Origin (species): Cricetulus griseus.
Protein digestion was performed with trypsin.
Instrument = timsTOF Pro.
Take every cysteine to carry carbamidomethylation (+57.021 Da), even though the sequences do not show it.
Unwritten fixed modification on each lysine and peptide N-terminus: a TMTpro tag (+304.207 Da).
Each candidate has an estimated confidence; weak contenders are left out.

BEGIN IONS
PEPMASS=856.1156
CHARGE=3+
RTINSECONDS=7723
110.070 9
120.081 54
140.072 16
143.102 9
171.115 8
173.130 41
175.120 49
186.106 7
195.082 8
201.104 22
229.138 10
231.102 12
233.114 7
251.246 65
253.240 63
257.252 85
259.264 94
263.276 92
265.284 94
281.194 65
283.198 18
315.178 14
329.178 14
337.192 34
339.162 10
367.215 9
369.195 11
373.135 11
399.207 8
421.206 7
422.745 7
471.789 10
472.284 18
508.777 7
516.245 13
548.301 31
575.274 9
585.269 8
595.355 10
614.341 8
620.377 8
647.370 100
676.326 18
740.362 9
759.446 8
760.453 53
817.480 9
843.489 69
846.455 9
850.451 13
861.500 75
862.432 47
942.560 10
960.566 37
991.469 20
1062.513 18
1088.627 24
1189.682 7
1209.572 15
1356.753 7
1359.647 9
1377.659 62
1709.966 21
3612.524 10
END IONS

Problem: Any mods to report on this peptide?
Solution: No, none to report.

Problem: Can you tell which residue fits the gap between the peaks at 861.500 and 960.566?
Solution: The gap is 99.066, which matches valine (V), residue mass 99.068.

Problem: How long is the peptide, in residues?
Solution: 21 residues in total.

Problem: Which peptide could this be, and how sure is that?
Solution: NEVITVQTPAFAESVTEGDVR - high

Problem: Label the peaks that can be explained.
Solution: b(3) (647.37), b(5) (861.50), b(5)-18 (843.49), y(13) (1377.66), immonium F (120.08), b(4) (760.45), y(1) (175.12), y(8) (862.43), b(6) (960.57), b(2) (548.30), b(7) (1088.63), y(9) (991.47), y(10) (1062.51), y(6) (676.33), y(11) (1209.57), p-17^3+ (850.45), internal PAFAE (516.25), b(6)-18 (942.56), y(5) (575.27), y(13)-18 (1359.65), b(8) (1189.68), y(3)-18^2+ (186.11)

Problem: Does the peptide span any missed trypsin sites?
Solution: Count: 0.

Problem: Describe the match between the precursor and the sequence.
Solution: +0.1 ppm, based on a calculated m/z of 856.1155.

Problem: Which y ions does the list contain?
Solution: y1, y5, y6, y8, y9, y10, y11 and y13.

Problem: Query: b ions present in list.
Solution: b2, b3, b4, b5, b6, b7 and b8.